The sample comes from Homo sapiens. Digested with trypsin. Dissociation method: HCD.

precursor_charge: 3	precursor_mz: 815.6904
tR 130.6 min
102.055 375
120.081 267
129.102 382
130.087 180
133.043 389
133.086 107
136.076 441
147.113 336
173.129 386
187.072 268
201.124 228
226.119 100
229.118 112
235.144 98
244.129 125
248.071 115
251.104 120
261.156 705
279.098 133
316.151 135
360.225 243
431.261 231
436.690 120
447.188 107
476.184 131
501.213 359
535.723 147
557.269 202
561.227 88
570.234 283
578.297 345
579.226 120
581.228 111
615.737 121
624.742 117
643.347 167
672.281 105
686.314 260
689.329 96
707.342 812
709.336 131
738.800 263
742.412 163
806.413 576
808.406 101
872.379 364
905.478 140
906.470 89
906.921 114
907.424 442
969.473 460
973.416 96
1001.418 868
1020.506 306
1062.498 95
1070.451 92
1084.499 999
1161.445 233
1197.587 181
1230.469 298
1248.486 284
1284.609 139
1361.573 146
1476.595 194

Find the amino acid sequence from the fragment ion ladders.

Precursor neutral mass is 2444.049 Da (m/z 815.6904, charge state 3+).

y series (read from the C-terminus; start 19.018, water plus a proton):
y1 147.113: +128.095 = K
y2 261.156: +114.043 = N
y3 360.225: +99.069 = V
y4 431.261: +71.036 = A
y5 578.297: +147.036 = M(+15.99)
y6 707.342: +129.045 = E
y7 806.413: +99.071 = V
y8 969.473: +163.060 = Y
y9 1084.499: +115.026 = D
y10 1197.587: +113.088 = L/I
y11 1284.609: +87.022 = S
Final y -> MH+: 1160.45 = a gap, not read here

For the b series, read from the N-terminus and start from a proton (1.007):
b(n) 557.269: +556.262 = a gap, not read here
b(n) 686.314: +129.045 = E
b(n) 872.379: +186.065 = possibly W, or A + D, or E + G
b(n) 1001.418: +129.039 = E
b(n) 1161.445: +160.027 = C(+57.02)
b(n) 1248.486: +87.041 = S
b(n) 1361.573: +113.087 = L/I
b(n) 1476.595: +115.022 = D

Result: <556.262>E<186.065>EC[Carbamidomethyl]SLDYVEM[Oxidation]AVNK, incomplete where a mass is shown. Leu and Ile weigh the same, so both are written L.

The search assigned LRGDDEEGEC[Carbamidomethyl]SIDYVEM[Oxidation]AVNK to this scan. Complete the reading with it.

- LRGDD: calculated 556.261, observed 556.262
- EG: calculated 186.064, observed 186.065
Whole peptide: calculated 2444.047 Da, measured 2444.049.

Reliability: very high
Fragment ions:
1084.50,y9
1001.42,b9
707.34,y6
261.16,y2
806.41,y7
969.47,y8
136.08,Y immonium
133.04,C(cam) immonium
173.13,internal SI-CO
129.10,y1-H2O
102.06,E immonium
872.38,b8
501.21,b9²⁺
578.30,y5
147.11,y1
1020.51,y9-CH4SO
1230.47,b11-H2O
1248.49,b11
187.07,internal EG
738.80,b13²⁺
686.31,b6
360.23,y3
1161.45,b10
431.26,y4
201.12,internal SI
557.27,b5
1476.60,b13
1197.59,y10
130.09,y1-NH3
742.41,y7-CH4SO
1361.57,b12
905.48,y8-CH4SO
1284.61,y11
316.15,internal SID
279.10,internal DY
476.18,internal C[Carbamidomethyl]SID
244.13,y2-NH3
615.74,b11-H2O²⁺
251.10,internal DY-CO
436.69,b8²⁺
624.74,b11²⁺
248.07,internal C[Carbamidomethyl]S
229.12,internal ID
581.23,b10²⁺
447.19,internal VEM[Oxidation]A
672.28,b12-H2O²⁺
689.33,y6-H2O